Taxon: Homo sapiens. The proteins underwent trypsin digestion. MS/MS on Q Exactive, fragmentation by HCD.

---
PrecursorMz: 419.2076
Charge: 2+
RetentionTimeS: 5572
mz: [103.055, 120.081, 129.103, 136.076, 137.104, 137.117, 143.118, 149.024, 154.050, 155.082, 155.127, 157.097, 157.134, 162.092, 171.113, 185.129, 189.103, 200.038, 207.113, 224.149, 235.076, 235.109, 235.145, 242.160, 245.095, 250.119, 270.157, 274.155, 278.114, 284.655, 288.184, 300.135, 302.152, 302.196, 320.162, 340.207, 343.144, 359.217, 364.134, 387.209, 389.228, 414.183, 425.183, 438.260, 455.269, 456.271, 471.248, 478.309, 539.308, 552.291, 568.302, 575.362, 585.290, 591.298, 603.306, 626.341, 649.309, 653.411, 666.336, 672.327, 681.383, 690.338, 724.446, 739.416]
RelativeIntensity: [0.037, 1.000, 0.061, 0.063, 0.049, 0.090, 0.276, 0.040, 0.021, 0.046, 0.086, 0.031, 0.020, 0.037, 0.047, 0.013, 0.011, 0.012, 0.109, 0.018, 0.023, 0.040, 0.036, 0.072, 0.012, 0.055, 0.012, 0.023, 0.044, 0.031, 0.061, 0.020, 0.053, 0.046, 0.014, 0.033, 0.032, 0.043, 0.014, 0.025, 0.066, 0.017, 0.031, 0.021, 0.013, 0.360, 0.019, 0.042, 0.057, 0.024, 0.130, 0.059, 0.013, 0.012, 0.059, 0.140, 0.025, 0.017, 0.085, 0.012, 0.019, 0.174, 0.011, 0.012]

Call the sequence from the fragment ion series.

The precursor appears at m/z 419.2076 with charge 2+; its neutral mass is 836.401 Da.

We read the y series from the C-terminus, starting from water plus a proton (19.018):
y1 155.127: +136.109 = K(+8.01)
y2 302.196: +147.069 = F
y3 359.217: +57.021 = G
y4 456.271: +97.054 = P
y5 603.306: +147.035 = M(+15.99)
y6 690.338: +87.032 = S
Taking the last y ion from MH+ leaves 147.07 = F

The matching sequence is FSM(ox)PGFK(+8), which has a calculated mass of 836.398 Da.

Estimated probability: 99%
Peak assignments:
120.08	Imm-F
137.12	y(1)-H2O
155.08	internal PG
155.13	y(1)
207.11	a(2)
235.08	internal SM(ox)
235.11	b(2)
245.10	internal M(ox)P
302.15	internal PGF
302.20	y(2)
359.22	y(3)
364.13	b(3)-H2O
387.21	parent-CH4SO++
438.26	y(4)-H2O
456.27	y(4)
539.31	y(5)-CH4SO
603.31	y(5)
626.34	y(6)-CH4SO
672.33	y(6)-H2O
690.34	y(6)